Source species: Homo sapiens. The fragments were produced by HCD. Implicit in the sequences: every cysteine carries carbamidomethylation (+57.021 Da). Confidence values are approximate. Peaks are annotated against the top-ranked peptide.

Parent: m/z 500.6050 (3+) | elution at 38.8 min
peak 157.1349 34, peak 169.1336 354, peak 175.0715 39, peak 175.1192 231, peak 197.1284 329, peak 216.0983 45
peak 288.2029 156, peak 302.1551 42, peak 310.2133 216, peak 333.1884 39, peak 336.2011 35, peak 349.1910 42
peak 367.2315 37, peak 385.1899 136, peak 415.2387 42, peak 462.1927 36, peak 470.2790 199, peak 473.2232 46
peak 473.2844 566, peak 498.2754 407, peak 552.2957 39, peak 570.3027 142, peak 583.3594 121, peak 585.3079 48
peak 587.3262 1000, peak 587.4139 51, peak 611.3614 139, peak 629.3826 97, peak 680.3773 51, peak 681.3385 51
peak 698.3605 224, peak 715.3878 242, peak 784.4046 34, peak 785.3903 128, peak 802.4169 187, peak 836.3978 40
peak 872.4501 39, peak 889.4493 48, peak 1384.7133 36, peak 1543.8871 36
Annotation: {"a(2)": 169.1336, "internal SS": 175.0715, "y(1)": 175.1192, "b(2)": 197.1284, "internal SQ": 216.0983, "y(2)": 288.2029, "internal IMG": 302.1551, "b(3)": 310.2133, "internal IMGL": 415.2387, "a(5)": 470.2790, "y(4)": 473.2844, "b(5)": 498.2754, "y(5)-17": 570.3027, "y(5)": 587.3262, "b(6)": 611.3614, "b(7)-18": 680.3773, "y(6)-17": 698.3605, "y(6)": 715.3878, "y(7)-18": 784.4046, "y(7)-17": 785.3903, "y(7)": 802.4169, "y(8)": 889.4493}
Putative peptide: PVIMGLSSQNGQLR (0.99)
Elemental formula: C63H110N20O20S
Calculated mass: 1498.7926 Da
Mass error: +0.4 ppm
Bond coverage: 10 of 13
Protein: Probable ATP-dependent RNA helicase DDX6 (DDX6, P26196)
Location: 9-22